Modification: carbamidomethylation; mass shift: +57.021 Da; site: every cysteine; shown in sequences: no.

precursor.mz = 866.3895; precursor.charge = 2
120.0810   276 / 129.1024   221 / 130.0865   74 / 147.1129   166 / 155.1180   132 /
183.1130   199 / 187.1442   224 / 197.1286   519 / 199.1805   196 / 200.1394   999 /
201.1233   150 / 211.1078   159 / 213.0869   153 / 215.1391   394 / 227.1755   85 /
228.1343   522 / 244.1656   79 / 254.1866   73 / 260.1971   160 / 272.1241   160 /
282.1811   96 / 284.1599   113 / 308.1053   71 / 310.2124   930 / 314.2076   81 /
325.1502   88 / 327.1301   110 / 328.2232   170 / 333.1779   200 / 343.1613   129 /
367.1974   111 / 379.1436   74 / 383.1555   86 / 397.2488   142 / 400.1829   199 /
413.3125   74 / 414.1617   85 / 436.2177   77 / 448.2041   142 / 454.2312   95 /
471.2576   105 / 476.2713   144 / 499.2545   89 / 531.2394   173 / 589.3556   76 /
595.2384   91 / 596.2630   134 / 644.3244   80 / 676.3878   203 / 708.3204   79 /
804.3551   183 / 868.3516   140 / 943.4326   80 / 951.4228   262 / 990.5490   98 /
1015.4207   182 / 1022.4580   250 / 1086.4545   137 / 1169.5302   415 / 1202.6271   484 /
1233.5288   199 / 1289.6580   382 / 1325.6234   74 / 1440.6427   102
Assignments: 147.1129: y1, 333.1779: y3, 448.2041: y4, 595.2384: y5, 708.3204: y6, 868.3516: y7, 1015.4207: y8, 1086.4545: y9, 1233.5288: y10, 228.1343: b2, 343.1613: b3, 400.1829: b4, 499.2545: b5, 129.1024: y1-18, 130.0865: y1-17, 531.2394: y5-64, 644.3244: y6-64, 804.3551: y7-64, 951.4228: y8-64, 1022.4580: y9-64, 1169.5302: y10-64, 1325.6234: y12-64, 1440.6427: y13-64, 211.1078: b2-17, 325.1502: b3-18, 383.1555: b4-17, 200.1394: a2, 471.2576: a5, 272.1241: internal-DGV, 379.1436: internal-AFC, 120.0810: Imm-F
Hits: {"NLDGVFAFCLM(+15.99)DGEK": "99%"}
Modifications: oxidation on M11 | Elemental formula: C75H114N18O25S2 | Calculated mass: 1730.7644 Da | Mass error: +0.0 ppm | Bond coverage: 12 of 14 | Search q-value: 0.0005 | Measured neutral mass: 1730.764 Da | Order not fixed by the main ion series: N1-L2, G13-E14

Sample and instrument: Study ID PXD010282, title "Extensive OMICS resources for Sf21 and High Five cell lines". The study's record names Spodoptera frugiperda and Trichoplusia ni. Recorded for this sample: strain: Sf21; material: cells; extract: tryptic peptides, high pH reversed-phase prefractionated; method: MaxQuant Andromeda peak list, HCD FTMS. Protein digestion was performed with trypsin. Multiply charged fragments may be listed at their singly charged m/z, since the data were charge-deconvoluted.